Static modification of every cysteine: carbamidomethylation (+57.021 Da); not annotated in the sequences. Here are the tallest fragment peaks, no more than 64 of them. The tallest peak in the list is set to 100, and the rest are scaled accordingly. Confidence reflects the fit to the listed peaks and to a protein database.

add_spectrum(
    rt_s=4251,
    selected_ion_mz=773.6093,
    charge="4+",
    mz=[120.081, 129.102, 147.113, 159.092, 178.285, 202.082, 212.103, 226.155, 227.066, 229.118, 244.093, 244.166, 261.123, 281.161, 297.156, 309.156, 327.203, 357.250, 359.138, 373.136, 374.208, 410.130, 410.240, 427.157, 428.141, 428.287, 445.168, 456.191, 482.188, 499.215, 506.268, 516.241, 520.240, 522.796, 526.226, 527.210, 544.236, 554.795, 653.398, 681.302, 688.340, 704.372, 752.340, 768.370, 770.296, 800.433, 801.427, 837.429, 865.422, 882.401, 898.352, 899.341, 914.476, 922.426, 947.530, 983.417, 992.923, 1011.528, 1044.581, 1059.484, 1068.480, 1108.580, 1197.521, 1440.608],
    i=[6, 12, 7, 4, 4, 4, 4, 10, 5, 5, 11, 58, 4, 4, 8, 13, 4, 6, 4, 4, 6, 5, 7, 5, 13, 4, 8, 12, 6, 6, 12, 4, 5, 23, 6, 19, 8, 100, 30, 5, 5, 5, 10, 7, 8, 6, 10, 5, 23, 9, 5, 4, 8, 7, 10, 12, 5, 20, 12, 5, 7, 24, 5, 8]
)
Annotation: 147.113 (y1); 244.166 (y2); 357.250 (y3); 428.287 (y4); 653.398 (y6); 327.203 (y6²⁺); 800.433 (y7); 914.476 (y8); 1011.528 (y9); 506.268 (y9²⁺); 1108.580 (y10); 554.795 (y10²⁺); 244.093 (b2); 445.168 (b4); 544.236 (b5); 129.102 (y1-H2O); 226.155 (y2-H2O); 947.530 (y9-CH4SO); 1044.581 (y10-CH4SO); 522.796 (y10-CH4SO²⁺); 227.066 (b2-NH3); 427.157 (b4-H2O); 428.141 (b4-NH3); 526.226 (b5-H2O); 527.210 (b5-NH3); 770.296 (b7-NH3); 898.352 (b8-H2O); 899.341 (b8-NH3); 983.417 (b17-H2O²⁺); 516.241 (a5); 202.082 (int SN); 212.103 (int PN); 229.118 (int LD); 297.156 (int PQA); 309.156 (int PPN); 359.138 (int PNM(ox)); 373.136 (int NEE); 410.240 (int PQAL); 456.191 (int PPNM(ox)); 681.302 (int PPNM(ox)PQ); 120.081 (immonium F); 159.092 (immonium W)
Match: QDSNVNEEWKSM(ox)FGSLDPPNM(ox)PQALPK
Assignment confidence: probable, 90%
Mods: oxidation on M12 and oxidation on M21
Precursor mass error: +0.6 ppm
Intensity explained: 78%
Cleavages seen: 12 of 26
Protein match: Phosphoinositide 3-kinase regulatory subunit 4 (PIK3R4, Q99570)
Position in protein: 851-877
Organism: Homo sapiens
Residues the ladder does not order: Q1-D2, S3-N4, N6-D17, P22-Q23

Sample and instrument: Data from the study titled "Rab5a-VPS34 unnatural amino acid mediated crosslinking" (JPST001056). Organism of origin: Homo sapiens. The sample: material: SDS-PAGE gel band of crosslinked product (~126 kDa); treatment: crosslinking with Rab5a(Q79L)-GTP carrying BrCO6K at position 84; crosslinking partner: VPS34 complex II. The enzyme used for digestion was trypsin. Instrument used: Orbitrap Fusion Lumos.